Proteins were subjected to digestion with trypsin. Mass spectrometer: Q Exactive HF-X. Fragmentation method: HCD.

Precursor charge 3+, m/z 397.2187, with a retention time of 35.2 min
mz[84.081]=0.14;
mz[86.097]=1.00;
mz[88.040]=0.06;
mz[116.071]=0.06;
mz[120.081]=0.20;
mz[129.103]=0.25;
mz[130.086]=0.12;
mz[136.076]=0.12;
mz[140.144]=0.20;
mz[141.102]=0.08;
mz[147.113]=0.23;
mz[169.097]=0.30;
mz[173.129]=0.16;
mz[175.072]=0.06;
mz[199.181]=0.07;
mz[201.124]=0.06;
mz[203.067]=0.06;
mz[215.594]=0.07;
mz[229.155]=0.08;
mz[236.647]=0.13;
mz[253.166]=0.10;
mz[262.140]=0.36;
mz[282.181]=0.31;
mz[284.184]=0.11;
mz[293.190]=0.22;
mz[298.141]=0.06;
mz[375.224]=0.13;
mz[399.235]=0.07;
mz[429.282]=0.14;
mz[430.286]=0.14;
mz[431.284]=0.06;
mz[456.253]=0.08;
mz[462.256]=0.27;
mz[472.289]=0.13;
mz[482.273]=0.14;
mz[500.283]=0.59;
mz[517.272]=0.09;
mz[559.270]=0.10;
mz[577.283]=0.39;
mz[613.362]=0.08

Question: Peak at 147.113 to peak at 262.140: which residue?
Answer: Between the peaks lies a gap of 115.027, matching aspartate (D), for which the residue mass is 115.027.

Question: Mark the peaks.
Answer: immonium K-NH3 at 84.081 | immonium L/I at 86.097 | immonium D at 88.040 | y1-H2O at 129.103 | y1-NH3 at 130.086 | y1 at 147.113 | int SL-CO at 173.129 | int DS-CO at 175.072 | int SL at 201.124 | int DS at 203.067 | b2-NH3 at 253.166 | y2 at 262.140 | y3 at 375.224 | b3 at 399.235 | y4 at 462.256 | a4 at 472.289 | b4-H2O at 482.273 | b4 at 500.283 | y5-H2O at 559.270 | y5 at 577.283 | b5 at 613.362

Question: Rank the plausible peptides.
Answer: LRETLDSLDK - confident

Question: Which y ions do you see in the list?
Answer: y1, y2, y3, y4 and y5.

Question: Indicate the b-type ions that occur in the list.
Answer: b3, b4 and b5.

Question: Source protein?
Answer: Uncharacterized protein (Esi_0000_0020, D8LAT7), residues 23 to 32.